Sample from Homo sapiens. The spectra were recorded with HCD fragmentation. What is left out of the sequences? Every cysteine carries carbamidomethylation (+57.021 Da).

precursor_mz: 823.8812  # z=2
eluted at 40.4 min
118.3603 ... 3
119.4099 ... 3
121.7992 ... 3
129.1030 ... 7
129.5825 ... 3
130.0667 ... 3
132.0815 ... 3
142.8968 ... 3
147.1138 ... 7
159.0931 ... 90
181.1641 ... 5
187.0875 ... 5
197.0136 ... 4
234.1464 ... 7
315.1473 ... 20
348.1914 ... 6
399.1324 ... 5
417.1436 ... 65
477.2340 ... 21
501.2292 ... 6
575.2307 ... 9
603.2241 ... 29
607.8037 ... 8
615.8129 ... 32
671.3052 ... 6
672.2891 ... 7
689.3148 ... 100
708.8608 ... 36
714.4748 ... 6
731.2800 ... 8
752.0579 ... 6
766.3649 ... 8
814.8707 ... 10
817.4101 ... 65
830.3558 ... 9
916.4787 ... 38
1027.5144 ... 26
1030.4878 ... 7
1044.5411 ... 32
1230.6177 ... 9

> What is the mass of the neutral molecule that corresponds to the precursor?
(m/z − 1.00728) × 2 = 1645.748 Da.

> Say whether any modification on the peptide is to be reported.
No modification to report.

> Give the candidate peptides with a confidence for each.
  DDWWQVKPDENSK, 0.99

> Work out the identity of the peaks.
- 147.11: y1
- 234.15: y2
- 348.19: y3
- 477.23: y4
- 689.31: y6
- 817.41: y7
- 916.48: y8
- 1044.54: y9
- 1230.62: y10
- 615.81: y10^2+
- 708.86: y11^2+
- 766.36: y12^2+
- 417.14: b3
- 603.22: b4
- 731.28: b5
- 830.36: b6
- 129.10: y1-H2O
- 575.23: y5-NH3
- 671.31: y6-H2O
- 672.29: y6-NH3
- 1027.51: y9-NH3
- 399.13: b3-H2O
- 814.87: precursor-H2O^2+
- 315.15: int. WQ
- 501.23: int. WWQ
- 159.09: imm. W